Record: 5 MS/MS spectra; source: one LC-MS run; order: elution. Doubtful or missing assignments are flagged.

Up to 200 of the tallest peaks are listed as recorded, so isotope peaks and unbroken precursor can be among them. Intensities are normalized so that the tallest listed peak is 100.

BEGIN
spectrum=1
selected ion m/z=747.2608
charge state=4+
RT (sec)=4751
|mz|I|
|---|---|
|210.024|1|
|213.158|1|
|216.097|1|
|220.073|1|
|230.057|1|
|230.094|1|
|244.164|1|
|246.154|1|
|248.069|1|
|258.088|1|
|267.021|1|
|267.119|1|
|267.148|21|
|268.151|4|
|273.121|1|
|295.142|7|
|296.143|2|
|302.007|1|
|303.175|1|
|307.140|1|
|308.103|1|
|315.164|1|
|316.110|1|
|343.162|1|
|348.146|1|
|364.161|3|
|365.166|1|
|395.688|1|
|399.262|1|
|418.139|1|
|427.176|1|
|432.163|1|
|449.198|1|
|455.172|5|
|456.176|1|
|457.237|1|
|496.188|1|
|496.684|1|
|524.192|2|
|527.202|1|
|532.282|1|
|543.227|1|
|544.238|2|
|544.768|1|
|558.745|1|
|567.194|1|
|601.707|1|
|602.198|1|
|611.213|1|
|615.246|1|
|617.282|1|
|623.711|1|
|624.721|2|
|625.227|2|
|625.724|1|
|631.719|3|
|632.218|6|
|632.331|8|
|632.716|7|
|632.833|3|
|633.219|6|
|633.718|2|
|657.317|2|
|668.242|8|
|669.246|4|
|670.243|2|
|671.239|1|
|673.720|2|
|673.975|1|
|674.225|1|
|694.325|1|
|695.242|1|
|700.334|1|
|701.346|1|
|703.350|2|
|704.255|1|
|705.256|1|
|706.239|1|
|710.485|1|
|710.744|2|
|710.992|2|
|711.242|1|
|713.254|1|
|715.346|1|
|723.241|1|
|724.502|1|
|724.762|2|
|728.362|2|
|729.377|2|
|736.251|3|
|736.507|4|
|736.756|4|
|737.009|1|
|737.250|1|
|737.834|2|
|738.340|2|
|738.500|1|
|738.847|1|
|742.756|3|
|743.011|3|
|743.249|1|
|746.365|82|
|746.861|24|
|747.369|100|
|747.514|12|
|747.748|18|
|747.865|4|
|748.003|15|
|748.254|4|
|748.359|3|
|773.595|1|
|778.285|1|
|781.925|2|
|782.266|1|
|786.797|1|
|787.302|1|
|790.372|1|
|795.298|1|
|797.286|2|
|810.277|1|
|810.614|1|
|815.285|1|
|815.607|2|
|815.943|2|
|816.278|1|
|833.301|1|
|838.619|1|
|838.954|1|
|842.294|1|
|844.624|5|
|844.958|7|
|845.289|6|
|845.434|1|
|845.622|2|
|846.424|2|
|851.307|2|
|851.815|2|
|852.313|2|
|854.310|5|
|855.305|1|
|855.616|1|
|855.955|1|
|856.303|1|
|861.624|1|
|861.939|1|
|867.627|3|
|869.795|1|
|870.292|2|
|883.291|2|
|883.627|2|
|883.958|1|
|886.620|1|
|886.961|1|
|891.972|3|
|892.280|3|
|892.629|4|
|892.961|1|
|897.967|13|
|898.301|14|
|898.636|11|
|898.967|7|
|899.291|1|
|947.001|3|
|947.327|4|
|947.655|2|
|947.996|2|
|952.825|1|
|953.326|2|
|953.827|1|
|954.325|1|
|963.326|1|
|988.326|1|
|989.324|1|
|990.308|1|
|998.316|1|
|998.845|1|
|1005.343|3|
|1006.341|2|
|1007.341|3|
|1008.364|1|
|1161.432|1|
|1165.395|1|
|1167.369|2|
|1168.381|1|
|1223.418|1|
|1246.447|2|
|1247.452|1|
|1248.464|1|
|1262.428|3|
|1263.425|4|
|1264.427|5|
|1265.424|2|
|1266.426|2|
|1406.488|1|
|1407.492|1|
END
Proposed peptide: FFC(cam)STSC(cam)STGHANNEPC(cam)HGEGSC(cam)GC(cam)K plus a calcium ion in place of two protons (+37.947 Da), site not determined (0.90)
Measured neutral mass: 2985.014 Da
Interpreted peaks: internal C(cam)S-CO 220.073 | internal C(cam)S-H2O 230.057 | internal PC(cam)-CO 230.094 | internal C(cam)S 248.069 | internal PC(cam) 258.088 | a2 267.148 | a2 isotope 268.151 | b2 295.142 | b2 isotope 296.143 | y2 307.140 | internal FC(cam) 308.103 | y3 364.161 | y3 isotope 365.166 | a3 427.176 | b3 455.172 | b3 isotope 456.176 | y9++ 496.188 | y4 524.192 | y10-H2O++ 567.194 | y5 611.213 | y11++ 624.721 | y11++ isotope 625.227 | y11++ 2nd isotope 625.724 | y23++++ 633.718 | y6 668.242 | y6 isotope 669.246 | y6 2nd isotope 670.243 | prec-H2O++++ 742.756 | prec-NH3++++ 743.011 | b20+++ 773.595 | y21+++ 781.925 | y21+++ isotope 782.266 | y7 797.286 | y22+++ 815.607 | y22+++ isotope 815.943 | y22+++ 2nd isotope 816.278 | y23+++ 844.624 | y23+++ isotope 844.958 | y23+++ 2nd isotope 845.289 | y23+++ 3rd isotope 845.622 | y8 854.310 | b15++ 869.795 | y24+++ 897.967 | y24+++ isotope 898.301 | y24+++ 2nd isotope 898.636 | y24+++ 3rd isotope 898.967 | y25+++ 947.001 | y25+++ isotope 947.327 | y25+++ 2nd isotope 947.655 | y25+++ 3rd isotope 947.996 | b17++ 998.316 | y18++ 1005.343 | b22-NH3++ 1223.418 | y11 1248.464

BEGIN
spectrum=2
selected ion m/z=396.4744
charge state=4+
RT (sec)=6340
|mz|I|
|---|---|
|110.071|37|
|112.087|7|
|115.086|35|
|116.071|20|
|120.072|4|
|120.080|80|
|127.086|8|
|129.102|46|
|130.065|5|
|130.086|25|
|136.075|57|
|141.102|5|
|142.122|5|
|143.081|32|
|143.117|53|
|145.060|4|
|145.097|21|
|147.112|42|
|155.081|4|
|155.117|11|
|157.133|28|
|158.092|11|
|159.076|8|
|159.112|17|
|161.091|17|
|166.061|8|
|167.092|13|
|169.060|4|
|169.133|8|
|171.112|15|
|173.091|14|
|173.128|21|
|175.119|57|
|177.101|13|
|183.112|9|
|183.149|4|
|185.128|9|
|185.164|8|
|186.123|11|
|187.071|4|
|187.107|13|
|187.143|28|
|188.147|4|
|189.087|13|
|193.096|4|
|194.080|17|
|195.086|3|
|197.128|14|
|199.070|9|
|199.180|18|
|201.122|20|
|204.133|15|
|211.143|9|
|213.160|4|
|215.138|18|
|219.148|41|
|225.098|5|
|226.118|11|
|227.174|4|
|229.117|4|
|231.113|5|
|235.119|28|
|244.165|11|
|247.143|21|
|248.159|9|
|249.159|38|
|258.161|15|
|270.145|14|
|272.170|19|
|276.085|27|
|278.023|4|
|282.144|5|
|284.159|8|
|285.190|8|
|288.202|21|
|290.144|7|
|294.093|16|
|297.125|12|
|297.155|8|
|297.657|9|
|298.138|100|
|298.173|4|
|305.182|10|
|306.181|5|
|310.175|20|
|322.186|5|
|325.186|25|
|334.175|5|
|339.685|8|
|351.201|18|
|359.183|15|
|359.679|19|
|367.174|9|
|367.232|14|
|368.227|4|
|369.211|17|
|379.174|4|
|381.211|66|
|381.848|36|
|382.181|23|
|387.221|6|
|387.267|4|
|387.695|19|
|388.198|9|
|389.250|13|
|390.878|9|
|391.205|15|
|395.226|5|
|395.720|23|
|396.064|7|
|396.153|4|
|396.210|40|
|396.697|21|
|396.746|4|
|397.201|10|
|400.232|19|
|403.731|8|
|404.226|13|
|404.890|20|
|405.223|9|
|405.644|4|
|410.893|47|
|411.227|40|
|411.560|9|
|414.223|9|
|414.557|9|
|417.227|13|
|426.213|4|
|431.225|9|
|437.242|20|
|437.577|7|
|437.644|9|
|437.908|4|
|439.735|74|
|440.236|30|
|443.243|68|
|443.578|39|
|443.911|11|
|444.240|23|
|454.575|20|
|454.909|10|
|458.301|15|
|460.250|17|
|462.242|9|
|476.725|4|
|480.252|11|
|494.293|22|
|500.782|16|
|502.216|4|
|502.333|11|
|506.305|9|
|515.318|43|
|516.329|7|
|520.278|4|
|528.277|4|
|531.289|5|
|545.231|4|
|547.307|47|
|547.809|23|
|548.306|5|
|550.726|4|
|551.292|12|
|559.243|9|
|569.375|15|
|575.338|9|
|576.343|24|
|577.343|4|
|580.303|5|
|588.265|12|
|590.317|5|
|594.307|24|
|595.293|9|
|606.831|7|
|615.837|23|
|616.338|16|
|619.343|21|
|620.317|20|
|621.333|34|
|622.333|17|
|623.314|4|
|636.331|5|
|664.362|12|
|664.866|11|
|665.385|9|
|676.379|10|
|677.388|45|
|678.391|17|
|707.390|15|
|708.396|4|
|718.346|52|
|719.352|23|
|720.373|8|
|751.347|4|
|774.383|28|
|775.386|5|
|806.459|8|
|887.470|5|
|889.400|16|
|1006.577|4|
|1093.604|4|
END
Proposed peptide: AALPHSSIVLH(cam)QPR (0.90)
Modified residues: carbamidomethylation on H11; Chemical formula: C70H115N23O19; Precursor error: -3.4 ppm; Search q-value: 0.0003; Measured neutral mass: 1581.868 Da; Residues whose order the peaks leave open: S7-I8
Interpreted peaks: Imm-H 110.071 | Imm-R-NH3 112.087 | a2 115.086 | b2 143.081 | y1-NH3 158.092 | y1 175.119 | y2 272.170 | y4++ 297.657 | y3 400.232 | y6++ 403.731 | y10+++ 410.893 | y10+++ isotope 411.227 | y10+++ 2nd isotope 411.560 | y11+++ 443.243 | y11+++ isotope 443.578 | y11+++ 2nd isotope 443.911 | y9++ 547.307 | y9++ isotope 547.809 | y9++ 2nd isotope 548.306 | y4 594.307 | y10-H2O++ 606.831 | y10++ 615.837 | y10++ isotope 616.338 | y11++ 664.362 | y11++ isotope 664.866 | y5 707.390 | y5 isotope 708.396 | y6 806.459 | y8 1006.577 | y9 1093.604

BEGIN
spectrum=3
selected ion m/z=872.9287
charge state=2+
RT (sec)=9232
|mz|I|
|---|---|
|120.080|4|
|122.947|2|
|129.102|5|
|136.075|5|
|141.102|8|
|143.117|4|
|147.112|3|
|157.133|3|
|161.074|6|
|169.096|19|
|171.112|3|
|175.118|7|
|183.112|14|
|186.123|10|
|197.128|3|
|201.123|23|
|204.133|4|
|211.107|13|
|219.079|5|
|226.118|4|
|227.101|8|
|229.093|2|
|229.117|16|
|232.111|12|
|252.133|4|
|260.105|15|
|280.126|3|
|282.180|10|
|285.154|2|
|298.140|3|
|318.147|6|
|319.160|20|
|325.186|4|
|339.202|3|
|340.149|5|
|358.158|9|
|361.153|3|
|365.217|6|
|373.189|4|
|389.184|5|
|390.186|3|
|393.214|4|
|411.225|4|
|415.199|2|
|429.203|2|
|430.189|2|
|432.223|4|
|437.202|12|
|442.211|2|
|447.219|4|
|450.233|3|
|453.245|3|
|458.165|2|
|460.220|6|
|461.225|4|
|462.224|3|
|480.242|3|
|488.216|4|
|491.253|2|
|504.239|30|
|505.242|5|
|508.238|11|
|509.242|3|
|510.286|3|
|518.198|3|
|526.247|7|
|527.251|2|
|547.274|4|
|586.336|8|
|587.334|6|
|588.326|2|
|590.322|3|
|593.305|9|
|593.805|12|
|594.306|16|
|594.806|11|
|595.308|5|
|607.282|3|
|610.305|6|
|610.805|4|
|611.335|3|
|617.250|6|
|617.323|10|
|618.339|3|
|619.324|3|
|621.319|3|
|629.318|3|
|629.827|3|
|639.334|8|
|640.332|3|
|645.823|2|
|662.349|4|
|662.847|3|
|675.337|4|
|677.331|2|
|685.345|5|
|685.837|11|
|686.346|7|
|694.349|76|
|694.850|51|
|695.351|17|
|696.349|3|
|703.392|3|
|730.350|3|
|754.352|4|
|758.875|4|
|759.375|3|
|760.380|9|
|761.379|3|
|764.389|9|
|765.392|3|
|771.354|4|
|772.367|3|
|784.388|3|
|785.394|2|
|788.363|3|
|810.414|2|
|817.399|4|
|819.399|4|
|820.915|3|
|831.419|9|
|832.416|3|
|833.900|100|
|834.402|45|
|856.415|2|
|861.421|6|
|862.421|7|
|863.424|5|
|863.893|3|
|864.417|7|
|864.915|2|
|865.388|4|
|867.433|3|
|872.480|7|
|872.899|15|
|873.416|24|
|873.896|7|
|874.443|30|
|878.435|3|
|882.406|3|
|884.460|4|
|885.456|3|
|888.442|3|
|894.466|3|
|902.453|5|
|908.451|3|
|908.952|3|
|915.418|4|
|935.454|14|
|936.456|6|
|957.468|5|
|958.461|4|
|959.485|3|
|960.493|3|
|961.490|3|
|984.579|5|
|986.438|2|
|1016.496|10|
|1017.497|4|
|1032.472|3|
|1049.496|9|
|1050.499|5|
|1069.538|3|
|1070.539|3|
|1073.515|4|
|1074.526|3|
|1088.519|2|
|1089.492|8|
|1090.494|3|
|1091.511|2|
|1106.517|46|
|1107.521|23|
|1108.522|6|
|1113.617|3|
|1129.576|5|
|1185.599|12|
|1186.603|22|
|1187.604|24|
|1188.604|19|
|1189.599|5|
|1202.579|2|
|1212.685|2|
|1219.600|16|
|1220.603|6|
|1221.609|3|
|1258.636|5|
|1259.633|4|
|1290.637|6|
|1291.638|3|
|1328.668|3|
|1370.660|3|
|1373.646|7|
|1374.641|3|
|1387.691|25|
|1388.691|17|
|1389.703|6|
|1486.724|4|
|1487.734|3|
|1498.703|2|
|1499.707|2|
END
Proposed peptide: EVEPALGNGNFLGQK(cam)D (0.65); or EVEPALGNGNFLGQKD(cam) (0.10)
Positional isomers that this scan does not fully resolve.
Measured neutral mass: 1743.843 Da
Interpreted peaks, assuming the first: Imm-F 120.080 | internal PA-CO 141.102 | internal LG-CO 143.117 | internal PA 169.096 | internal LG 171.112 | a2 201.123 | b2-H2O 211.107 | internal EP 227.101 | internal GNG 229.093 | b2 229.117 | internal EPA-H2O 280.126 | internal PAL 282.180 | internal LGN 285.154 | internal EPA 298.140 | y2 319.160 | internal PALG 339.202 | b3-H2O 340.149 | b3 358.158 | internal EPAL 411.225 | y3-H2O 429.203 | y3-NH3 430.189 | internal GNFL 432.223 | b4-H2O 437.202 | y3 447.219 | internal PALGN 453.245 | y4 504.239 | y4 isotope 505.242 | b5-H2O 508.238 | b5-H2O isotope 509.242 | b5 526.247 | b5 isotope 527.251 | y11++ 610.305 | y11++ isotope 610.805 | a6 611.335 | y5 617.323 | b6-H2O 621.319 | b6 639.334 | b6 isotope 640.332 | y12++ 645.823 | y13-H2O++ 685.345 | y13-NH3++ 685.837 | y13++ 694.349 | y13++ isotope 694.850 | y13++ 2nd isotope 695.351 | y14++ 758.875 | y14++ isotope 759.375 | y6 764.389 | y6 isotope 765.392 | prec-NH3++ 864.417 | prec-NH3++ isotope 864.915 | y7 878.435 | y8 935.454 | y8 isotope 936.456 | y9-NH3 1032.472 | y9 1049.496 | y9 isotope 1050.499 | y10-NH3 1089.492 | y10-NH3 isotope 1090.494 | y10 1106.517 | y10 isotope 1107.521 | y10 2nd isotope 1108.522 | y11-NH3 1202.579 | y11 1219.600 | y11 isotope 1220.603 | y11 2nd isotope 1221.609 | y12 1290.637 | y12 isotope 1291.638 | y13-NH3 1370.660 | y13 1387.691 | y13 isotope 1388.691 | y13 2nd isotope 1389.703

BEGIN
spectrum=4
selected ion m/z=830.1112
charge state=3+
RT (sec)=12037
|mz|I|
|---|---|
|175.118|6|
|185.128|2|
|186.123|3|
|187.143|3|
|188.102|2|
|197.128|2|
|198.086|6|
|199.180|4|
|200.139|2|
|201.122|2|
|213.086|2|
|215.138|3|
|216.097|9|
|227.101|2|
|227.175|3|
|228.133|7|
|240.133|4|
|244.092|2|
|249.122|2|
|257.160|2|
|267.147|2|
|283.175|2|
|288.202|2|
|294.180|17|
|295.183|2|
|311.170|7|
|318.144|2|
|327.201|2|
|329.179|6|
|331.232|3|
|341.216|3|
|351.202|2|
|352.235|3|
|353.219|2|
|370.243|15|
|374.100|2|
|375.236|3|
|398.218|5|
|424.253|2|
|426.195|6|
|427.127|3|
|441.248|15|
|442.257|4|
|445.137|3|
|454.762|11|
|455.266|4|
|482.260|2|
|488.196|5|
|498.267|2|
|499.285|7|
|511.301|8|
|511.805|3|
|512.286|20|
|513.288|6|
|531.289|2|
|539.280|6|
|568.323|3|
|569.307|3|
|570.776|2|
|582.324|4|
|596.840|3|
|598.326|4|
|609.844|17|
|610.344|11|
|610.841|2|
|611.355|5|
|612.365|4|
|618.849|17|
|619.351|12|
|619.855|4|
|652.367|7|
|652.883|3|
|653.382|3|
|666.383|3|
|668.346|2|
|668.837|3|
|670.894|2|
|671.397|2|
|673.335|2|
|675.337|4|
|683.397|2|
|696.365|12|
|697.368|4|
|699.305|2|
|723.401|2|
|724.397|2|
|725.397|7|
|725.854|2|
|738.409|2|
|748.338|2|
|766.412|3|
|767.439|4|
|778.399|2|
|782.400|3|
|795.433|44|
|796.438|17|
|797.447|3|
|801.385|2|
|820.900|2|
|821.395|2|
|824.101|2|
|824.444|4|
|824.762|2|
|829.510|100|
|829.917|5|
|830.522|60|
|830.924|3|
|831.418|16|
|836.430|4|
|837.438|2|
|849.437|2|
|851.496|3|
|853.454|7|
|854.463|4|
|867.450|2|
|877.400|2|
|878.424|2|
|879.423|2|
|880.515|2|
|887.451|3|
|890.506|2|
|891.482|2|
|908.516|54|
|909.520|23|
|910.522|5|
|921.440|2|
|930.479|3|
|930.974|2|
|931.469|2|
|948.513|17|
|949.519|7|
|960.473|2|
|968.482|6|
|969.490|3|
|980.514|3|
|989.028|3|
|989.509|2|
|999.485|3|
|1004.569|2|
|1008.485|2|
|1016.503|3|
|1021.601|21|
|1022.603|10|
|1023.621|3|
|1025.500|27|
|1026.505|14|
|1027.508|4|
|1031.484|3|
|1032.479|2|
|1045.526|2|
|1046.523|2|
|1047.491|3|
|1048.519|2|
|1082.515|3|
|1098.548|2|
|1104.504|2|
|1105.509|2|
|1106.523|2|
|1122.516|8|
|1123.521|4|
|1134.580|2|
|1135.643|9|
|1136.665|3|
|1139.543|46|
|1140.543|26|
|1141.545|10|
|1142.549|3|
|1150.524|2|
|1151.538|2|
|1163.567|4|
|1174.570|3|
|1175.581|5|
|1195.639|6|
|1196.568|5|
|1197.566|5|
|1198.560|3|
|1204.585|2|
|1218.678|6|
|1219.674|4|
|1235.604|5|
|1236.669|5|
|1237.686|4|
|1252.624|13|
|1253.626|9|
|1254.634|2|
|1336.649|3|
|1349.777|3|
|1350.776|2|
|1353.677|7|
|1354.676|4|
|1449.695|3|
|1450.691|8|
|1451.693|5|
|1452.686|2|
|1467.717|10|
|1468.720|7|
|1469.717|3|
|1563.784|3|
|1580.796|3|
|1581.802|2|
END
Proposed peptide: K(cam)ALPDGGVIINTLNGDQNVAFFK (0.65); or (cam)-KALPDGGVIINTLNGDQNVAFFK (0.25)
Positional isomers that this scan does not fully resolve.
Measured neutral mass: 2487.312 Da
Interpreted peaks, assuming the first: internal AL 185.128 | internal TL-CO 187.143 | internal NT-CO 188.102 | internal TL-H2O 197.128 | internal NT-H2O 198.086 | internal II-CO 199.180 | internal IN-CO 200.139 | internal PD 213.086 | internal TL 215.138 | internal NT 216.097 | internal II 227.175 | internal IN 228.133 | b2-NH3 240.133 | internal DQ 244.092 | b2 257.160 | y2 294.180 | y2 isotope 295.183 | b6-H2O++ 311.170 | internal GGVI 327.201 | internal INT 329.179 | internal IIN 341.216 | b3-H2O 352.235 | b3-NH3 353.219 | b3 370.243 | b8++ 398.218 | internal PDGGV 426.195 | y3 441.248 | b9++ 454.762 | b9++ isotope 455.266 | b10++ 511.301 | b10++ isotope 511.805 | y4 512.286 | y4 isotope 513.288 | internal PDGGVI 539.280 | b11++ 568.323 | b5 582.324 | b12-H2O++ 609.844 | b12-H2O++ isotope 610.344 | b12-H2O++ 2nd isotope 610.841 | y5 611.355 | b12++ 618.849 | b12++ isotope 619.351 | b12++ 2nd isotope 619.855 | b13-H2O++ 666.383 | b7 696.365 | b7 isotope 697.368 | b14-H2O++ 723.401 | y6 725.397 | y13-NH3++ 725.854 | a8 767.439 | b8 795.433 | b8 isotope 796.438 | b8 2nd isotope 797.447 | prec-H2O+++ 824.101 | y7-NH3 836.430 | y7-NH3 isotope 837.438 | y7 853.454 | y7 isotope 854.463 | b9-H2O 890.506 | b9 908.516 | b9 isotope 909.520 | b9 2nd isotope 910.522 | b18-H2O++ 930.479 | b18-H2O++ isotope 930.974 | b18-H2O++ 2nd isotope 931.469 | y8 968.482 | y8 isotope 969.490 | b19-NH3++ 980.514 | b19++ 989.028 | b10-NH3 1004.569 | b10 1021.601 | b10 isotope 1022.603 | y9 1025.500 | y9 isotope 1026.505 | y9 2nd isotope 1027.508 | y10-NH3 1122.516 | y10-NH3 isotope 1123.521 | b11 1135.643 | y10 1139.543 | y10 isotope 1140.543 | y10 2nd isotope 1141.545 | y10 3rd isotope 1142.549 | b12-H2O 1218.678 | b12-H2O isotope 1219.674 | y11-NH3 1235.604 | y11 1252.624 | y11 isotope 1253.626 | y11 2nd isotope 1254.634 | y12-NH3 1336.649 | b13 1349.777 | b13 isotope 1350.776 | y12 1353.677 | y12 isotope 1354.676 | y13-H2O 1449.695 | y13-NH3 1450.691 | y13-NH3 isotope 1451.693 | y13-NH3 2nd isotope 1452.686 | y13 1467.717 | y13 isotope 1468.720 | y13 2nd isotope 1469.717 | y14-NH3 1563.784 | y14 1580.796 | y14 isotope 1581.802

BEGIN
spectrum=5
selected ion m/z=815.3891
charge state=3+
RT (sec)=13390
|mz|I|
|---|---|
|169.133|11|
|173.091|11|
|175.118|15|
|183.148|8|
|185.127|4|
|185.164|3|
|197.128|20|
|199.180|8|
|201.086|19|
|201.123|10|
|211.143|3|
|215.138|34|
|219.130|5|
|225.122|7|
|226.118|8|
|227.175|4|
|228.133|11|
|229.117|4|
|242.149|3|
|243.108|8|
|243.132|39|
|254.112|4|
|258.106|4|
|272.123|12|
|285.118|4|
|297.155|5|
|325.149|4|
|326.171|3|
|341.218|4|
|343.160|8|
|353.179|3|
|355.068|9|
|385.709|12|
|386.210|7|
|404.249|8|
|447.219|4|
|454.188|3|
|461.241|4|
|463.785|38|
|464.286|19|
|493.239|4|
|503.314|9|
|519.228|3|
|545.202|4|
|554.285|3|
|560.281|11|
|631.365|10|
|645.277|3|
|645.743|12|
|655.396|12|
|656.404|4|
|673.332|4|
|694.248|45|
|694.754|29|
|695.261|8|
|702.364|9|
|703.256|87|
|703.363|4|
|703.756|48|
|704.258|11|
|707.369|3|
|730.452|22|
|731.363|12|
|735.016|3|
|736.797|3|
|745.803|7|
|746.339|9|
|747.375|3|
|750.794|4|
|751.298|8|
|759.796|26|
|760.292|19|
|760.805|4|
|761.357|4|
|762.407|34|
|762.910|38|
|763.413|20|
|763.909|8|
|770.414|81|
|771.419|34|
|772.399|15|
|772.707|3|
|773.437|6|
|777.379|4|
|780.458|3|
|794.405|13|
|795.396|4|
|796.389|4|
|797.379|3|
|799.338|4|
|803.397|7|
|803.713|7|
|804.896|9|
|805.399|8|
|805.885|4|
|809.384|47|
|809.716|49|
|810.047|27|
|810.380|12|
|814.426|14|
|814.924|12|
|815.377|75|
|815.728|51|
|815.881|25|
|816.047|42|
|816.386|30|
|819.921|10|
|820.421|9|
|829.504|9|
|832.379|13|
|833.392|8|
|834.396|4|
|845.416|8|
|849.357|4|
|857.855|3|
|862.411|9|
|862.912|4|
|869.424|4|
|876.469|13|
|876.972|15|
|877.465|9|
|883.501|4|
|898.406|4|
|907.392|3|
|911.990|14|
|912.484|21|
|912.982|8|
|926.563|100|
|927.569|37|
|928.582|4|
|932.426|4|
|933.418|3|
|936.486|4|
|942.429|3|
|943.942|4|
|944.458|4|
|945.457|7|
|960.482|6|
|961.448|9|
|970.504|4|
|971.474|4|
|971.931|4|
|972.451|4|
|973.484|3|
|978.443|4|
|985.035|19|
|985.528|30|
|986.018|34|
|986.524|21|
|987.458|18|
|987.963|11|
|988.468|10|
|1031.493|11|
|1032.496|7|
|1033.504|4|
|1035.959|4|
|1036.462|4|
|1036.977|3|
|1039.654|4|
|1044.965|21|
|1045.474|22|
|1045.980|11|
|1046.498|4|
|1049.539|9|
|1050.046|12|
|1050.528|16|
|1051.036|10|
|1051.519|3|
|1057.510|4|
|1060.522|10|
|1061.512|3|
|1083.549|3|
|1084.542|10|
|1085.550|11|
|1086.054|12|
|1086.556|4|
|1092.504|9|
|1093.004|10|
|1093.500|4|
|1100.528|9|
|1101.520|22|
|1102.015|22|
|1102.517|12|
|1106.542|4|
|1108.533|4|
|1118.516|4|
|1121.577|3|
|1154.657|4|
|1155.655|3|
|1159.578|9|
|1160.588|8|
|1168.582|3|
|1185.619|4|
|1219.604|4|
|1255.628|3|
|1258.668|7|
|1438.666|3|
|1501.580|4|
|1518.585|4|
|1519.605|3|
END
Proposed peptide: ELLDSYDFPGDDIPVVQVSGLK plus a calcium ion in place of two protons (+37.947 Da), site not determined (0.90)
Measured neutral mass: 2443.145 Da
Interpreted peaks: a2 215.138 | b2-H2O 225.122 | b2 243.132 | internal DIP 326.171 | y4 404.249 | y9++ 463.785 | y9++ isotope 464.286 | y5 503.314 | y6 631.365 | y7 730.452 | y14++ 731.363 | y15-NH3++ 796.389 | y15++ 804.896 | y15++ isotope 805.399 | prec-H2O+++ 809.384 | prec-H2O+++ isotope 809.716 | prec-H2O+++ 2nd isotope 810.047 | prec-H2O+++ 3rd isotope 810.380 | y8 829.504 | y16++ 862.411 | y16++ isotope 862.912 | y9 926.563 | y9 isotope 927.569 | y17++ 943.942 | y18-H2O++ 978.443 | y18++ 987.458 | y18++ isotope 987.963 | y18++ 2nd isotope 988.468 | y19-H2O++ 1035.959 | y19-H2O++ isotope 1036.462 | y10 1039.654 | y19++ 1044.965 | y19++ isotope 1045.474 | y19++ 2nd isotope 1045.980 | y20-H2O++ 1092.504 | y20-H2O++ isotope 1093.004 | y20-H2O++ 2nd isotope 1093.500 | y20++ 1101.520 | y20++ isotope 1102.015 | y20++ 2nd isotope 1102.517 | y11 1154.657 | y11 isotope 1155.655 | b13 1518.585

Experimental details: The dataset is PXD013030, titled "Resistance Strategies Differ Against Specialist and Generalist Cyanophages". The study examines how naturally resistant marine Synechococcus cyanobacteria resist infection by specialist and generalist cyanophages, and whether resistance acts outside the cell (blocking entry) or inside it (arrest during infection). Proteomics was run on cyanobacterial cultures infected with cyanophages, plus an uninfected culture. Conditions of this sample: organism: Synechococcus; treatment: cyanophage infection. Protease used: trypsin. Peptides were fragmented with HCD and the spectra were recorded on Q Exactive.